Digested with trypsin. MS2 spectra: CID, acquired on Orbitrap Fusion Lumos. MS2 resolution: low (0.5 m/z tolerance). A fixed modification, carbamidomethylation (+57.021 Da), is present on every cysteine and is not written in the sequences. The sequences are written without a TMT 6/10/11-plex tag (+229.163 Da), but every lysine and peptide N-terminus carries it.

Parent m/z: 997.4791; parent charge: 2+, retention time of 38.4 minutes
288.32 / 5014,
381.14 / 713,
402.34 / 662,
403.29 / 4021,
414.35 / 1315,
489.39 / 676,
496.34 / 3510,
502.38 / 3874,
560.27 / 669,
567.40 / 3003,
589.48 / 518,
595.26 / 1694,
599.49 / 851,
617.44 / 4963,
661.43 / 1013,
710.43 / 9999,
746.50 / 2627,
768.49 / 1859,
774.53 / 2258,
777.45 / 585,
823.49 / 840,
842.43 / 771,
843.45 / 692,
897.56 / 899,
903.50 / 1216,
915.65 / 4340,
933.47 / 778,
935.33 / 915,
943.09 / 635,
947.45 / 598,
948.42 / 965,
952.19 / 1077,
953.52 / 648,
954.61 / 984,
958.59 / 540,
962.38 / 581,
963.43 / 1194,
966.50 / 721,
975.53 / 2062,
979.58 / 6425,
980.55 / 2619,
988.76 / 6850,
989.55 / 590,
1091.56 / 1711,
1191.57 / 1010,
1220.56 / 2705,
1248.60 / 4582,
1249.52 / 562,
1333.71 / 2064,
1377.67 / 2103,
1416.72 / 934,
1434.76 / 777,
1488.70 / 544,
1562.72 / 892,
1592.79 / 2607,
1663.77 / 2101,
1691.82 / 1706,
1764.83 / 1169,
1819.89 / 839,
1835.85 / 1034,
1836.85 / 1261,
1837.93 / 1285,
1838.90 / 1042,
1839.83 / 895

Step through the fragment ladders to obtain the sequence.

The precursor sits at m/z 997.4791 with charge 2+, so the neutral mass is 1992.944 Da.

y ladder, starting at 19.018 for water plus a proton, read from the C-terminus:
y(n) 560.27: +541.25 = a gap, left open
y(n) 661.43: +101.16 = T
y(n) 774.53: +113.10 = L/I
y(n) 903.50: +128.97 = E
y(n) 1191.57: +288.07 = a gap (could be C(+57.02) + Q, in either order)
y(n) 1248.60: +57.03 = G
y(n) 1377.67: +129.07 = E
y(n) 1592.79: +215.12 = a gap (could be N + T, or Q + S, in either order)
y(n) 1663.77: +70.98 = A
Interval from the last y ion to the full peptide (MH+): 330.18 = T with the terminal +229.16

The b series goes from the N-terminus, and its starting value is a proton (1.007):
b2 402.34: +401.33 = a gap (could be A + T, or D + G, after taking off the terminal +229.16, in either order)
b3 489.39: +87.05 = S
b4 617.44: +128.05 = Q
b5 746.50: +129.06 = E
b7 963.43: +216.93 = a gap (could be C(+57.02) + G, in either order)
b8 1091.56: +128.13 = Q
b9 1220.56: +129.00 = E
b10 1333.71: +113.15 = L/I
b11 1434.76: +101.05 = T
b12 1562.72: +127.96 = Q
b13 1691.82: +129.10 = E
b14 1819.89: +128.07 = Q
From the final b ion to the whole peptide (MH+ minus water): 156.05 = R

Joining the ladders at b 963.43 and y 1191.57: 160.04 = C(+57.02)

With a calculated mass of 1992.937 Da, TASQEGCQELTQEQR is the matched peptide. The masses do not tell L from I, so that choice is not read from the ladders.

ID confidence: very strong
Marked peaks: 988.76 -> parent-18^2, 617.44 -> b4, 1248.60 -> y10, 1220.56 -> b9, 746.50 -> b5, 1592.79 -> y13, 774.53 -> y6, 1377.67 -> y11, 1663.77 -> y14, 1333.71 -> b10, 1091.56 -> b8, 1691.82 -> b13, 414.35 -> y3-18, 903.50 -> y7, 963.43 -> b7, 661.43 -> y5, 1191.57 -> y9, 1416.72 -> b11-18, 1562.72 -> b12, 599.49 -> b4-18, 823.49 -> y14-18^2, 1819.89 -> b14, 1434.76 -> b11, 489.39 -> b3, 560.27 -> y4, 402.34 -> b2, 1249.52 -> y10 isotope, 1488.70 -> y12-17, 589.48 -> a4